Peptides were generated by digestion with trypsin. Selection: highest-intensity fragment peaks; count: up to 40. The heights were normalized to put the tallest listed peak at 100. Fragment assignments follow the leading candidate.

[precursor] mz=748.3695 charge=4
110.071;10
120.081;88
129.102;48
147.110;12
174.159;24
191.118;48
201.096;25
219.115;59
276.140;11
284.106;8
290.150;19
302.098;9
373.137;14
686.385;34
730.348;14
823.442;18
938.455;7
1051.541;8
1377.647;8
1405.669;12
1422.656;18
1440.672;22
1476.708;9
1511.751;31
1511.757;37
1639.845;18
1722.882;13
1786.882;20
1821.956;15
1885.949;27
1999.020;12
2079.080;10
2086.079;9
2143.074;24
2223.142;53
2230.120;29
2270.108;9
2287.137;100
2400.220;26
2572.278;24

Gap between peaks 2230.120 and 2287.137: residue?
With a residue mass of 57.021, glycine (G) matches the gap of 57.017.

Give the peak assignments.
y1 147.110
y6 686.385
y7 823.442
y9 1051.541
y13 1511.751
y14 1639.845
y15 1786.882
y16 1885.949
y17 1999.020
y18 2086.079
y19 2143.074
y20 2230.120
y21 2287.137
y22 2400.220
y24 2572.278
b2 219.115
b3 290.150
y1-H2O 129.102
y15-CH4SO 1722.882
y16-CH4SO 1821.956
y19-CH4SO 2079.080
y21-CH4SO 2223.142
y21-NH3 2270.108
a2 191.118
internal M[Oxidation]K 276.140
internal EGD 302.098
internal AEGD 373.137
imm(H) 110.071
imm(F) 120.081

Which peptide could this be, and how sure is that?
FAAEGDIGSGSIVM[Oxidation]KPFTDLDHPQNSIK (near certain)

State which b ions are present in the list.
b2 and b3.